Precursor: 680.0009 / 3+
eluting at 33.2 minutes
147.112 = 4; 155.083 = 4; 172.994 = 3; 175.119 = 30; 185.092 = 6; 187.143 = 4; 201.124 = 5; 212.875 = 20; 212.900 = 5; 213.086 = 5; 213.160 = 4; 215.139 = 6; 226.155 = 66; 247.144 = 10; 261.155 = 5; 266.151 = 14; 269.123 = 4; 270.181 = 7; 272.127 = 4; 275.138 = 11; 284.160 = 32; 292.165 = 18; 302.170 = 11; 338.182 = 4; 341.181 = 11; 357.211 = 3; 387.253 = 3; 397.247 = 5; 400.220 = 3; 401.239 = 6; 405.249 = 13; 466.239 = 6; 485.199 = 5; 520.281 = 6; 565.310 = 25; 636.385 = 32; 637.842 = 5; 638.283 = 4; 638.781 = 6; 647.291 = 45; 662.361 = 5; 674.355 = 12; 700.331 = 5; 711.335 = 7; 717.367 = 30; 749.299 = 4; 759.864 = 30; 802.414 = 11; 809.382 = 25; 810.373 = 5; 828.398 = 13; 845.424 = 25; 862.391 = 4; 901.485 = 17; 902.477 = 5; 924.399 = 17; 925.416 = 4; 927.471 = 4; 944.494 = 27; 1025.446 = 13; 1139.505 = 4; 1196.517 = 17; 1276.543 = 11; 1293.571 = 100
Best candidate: YKLDPKPGNTDEDVQYR
Est. probability: 0.99
Modifications: none
Calculated monoisotopic mass: 2036.9803 Da
Mass error: +0.3 ppm
Share of listed intensity explained: 58%
Neutral mass: 2036.981 Da
Residues whose order the peaks leave open: Y1-K2, E12-D13
Annotation: 155.083: internal-PG, 175.119: y1+, 185.092: internal-DP-CO, 213.086: internal-DP, 226.155: internal-PK, 269.123: internal-PGN, 275.138: b2-NH3+, 292.165: b2+, 338.182: y2+, 341.181: internal-DPK, 357.211: internal-KLD, 405.249: b3+, 466.239: y3+, 485.199: internal-PGNTD, 520.281: b4+, 565.310: y4+, 638.283: y11-H2O++, 638.781: y11-NH3++, 647.291: y11++, 711.335: y12++, 759.864: y13++, 809.382: y6+, 924.399: y7+, 1025.446: y8+, 1139.505: y9+, 1196.517: y10+, 1276.543: y11-NH3+, 1293.571: y11+

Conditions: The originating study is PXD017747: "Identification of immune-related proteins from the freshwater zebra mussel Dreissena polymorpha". Organism(s): Dreissena polymorpha. Digestion protease: trypsin. Data acquired on Q Exactive HF.